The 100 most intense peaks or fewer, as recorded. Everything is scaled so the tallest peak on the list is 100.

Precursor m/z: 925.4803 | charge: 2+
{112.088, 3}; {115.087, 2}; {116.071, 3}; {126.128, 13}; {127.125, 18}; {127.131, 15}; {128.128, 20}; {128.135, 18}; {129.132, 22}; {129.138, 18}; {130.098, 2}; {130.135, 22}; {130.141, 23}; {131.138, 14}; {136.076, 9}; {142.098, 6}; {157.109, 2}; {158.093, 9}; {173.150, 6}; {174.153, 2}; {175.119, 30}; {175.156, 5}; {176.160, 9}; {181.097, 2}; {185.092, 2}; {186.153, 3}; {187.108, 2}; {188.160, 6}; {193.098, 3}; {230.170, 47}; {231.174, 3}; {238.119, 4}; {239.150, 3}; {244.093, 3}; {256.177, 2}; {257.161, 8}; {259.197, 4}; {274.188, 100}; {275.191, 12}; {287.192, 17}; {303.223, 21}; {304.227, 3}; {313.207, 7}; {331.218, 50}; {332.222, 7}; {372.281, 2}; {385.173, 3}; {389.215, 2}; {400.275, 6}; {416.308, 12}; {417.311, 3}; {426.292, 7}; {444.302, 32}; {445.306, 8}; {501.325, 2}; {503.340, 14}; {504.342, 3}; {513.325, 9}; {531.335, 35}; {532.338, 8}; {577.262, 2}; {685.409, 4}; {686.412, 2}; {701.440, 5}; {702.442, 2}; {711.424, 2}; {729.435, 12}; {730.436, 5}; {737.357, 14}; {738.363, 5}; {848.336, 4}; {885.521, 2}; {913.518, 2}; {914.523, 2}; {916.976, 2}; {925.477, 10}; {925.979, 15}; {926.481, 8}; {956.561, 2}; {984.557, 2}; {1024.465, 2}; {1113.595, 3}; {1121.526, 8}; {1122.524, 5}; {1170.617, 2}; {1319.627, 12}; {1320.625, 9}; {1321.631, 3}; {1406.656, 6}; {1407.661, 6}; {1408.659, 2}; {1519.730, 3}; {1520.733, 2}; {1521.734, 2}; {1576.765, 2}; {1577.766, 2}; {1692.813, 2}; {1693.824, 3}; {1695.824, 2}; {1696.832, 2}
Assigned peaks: 175.119 -> y1 +R; 274.188 -> y2 +V; 389.215 -> y3 +D; 737.357 -> y6 +GYQ; 1024.465 -> y9 +SAE; 1121.526 -> y10 +P; 1319.627 -> y12 +PT; 1406.656 -> y13 +S; 1519.730 -> y14 +L; 331.218 -> b1 +(tmt)-T; 444.302 -> b2 +L; 531.335 -> b3 +S; 729.435 -> b5 +PT; 913.518 -> b7 +PS; 984.557 -> b8 +A; 1113.595 -> b9 +E; 1170.617 -> b10 +G; 1576.765 -> b13 +YQD; 157.109 -> y1-H2O; 158.093 -> y1-NH3; 256.177 -> y2-H2O; 257.161 -> y2-NH3; 426.292 -> b2-H2O; 513.325 -> b3-H2O; 711.424 -> b5-H2O; 303.223 -> a1; 416.308 -> a2; 503.340 -> a3; 701.440 -> a5; 885.521 -> a7; 956.561 -> a8; 925.477 -> prec^2+; 185.092 -> internal SP; 244.093 -> internal QD; 385.173 -> internal PSAE; 112.088 -> imm R-NH3; 136.076 -> imm Y; 230.170 -> whole tag; 126.128 -> reporter ion; 127.125 -> reporter ion; 127.131 -> reporter ion; 128.128 -> reporter ion; 128.135 -> reporter ion; 129.132 -> reporter ion; 129.138 -> reporter ion; 130.135 -> reporter ion; 130.141 -> reporter ion; 131.138 -> reporter ion; 231.174 -> whole tag isotope; 275.191 -> y2 isotope; 304.227 -> a1 isotope; 332.222 -> b1 isotope; 417.311 -> a2 isotope; 445.306 -> b2 isotope; 504.342 -> a3 isotope; 532.338 -> b3 isotope; 702.442 -> a5 isotope; 730.436 -> b5 isotope; 738.363 -> y6 isotope; 914.523 -> b7 isotope; 925.979 -> prec^2+ isotope; 926.481 -> prec^2+ 2nd isotope; 1122.524 -> y10 isotope; 1320.625 -> y12 isotope; 1321.631 -> y12 2nd isotope; 1407.661 -> y13 isotope; 1408.659 -> y13 2nd isotope; 1520.733 -> y14 isotope; 1521.734 -> y14 2nd isotope; 1577.766 -> b13 isotope
Top candidate: (tmt)-TLSPTPSAEGYQDVR
Confidence: 0.99
Mods: a TMT 6/10/11-plex tag on the N-terminus | Theoretical neutral mass: 1848.9420 Da | Precursor mass error: +2.2 ppm | Neutral mass: 1848.946 Da

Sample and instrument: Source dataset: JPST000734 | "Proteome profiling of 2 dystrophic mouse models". Sample organism: Mus musculus. Recorded for this sample: strain: C57BL/6 background; material: tibialis anterior muscle; health: mixed: healthy and Duchenne muscular dystrophy models; time: 16 weeks of age; multiplexed genotypes: wild type, mdx, mdx52 (3 mice each); fraction: IEF fraction 38. Enzyme: trypsin. Measured on Q Exactive (HCD).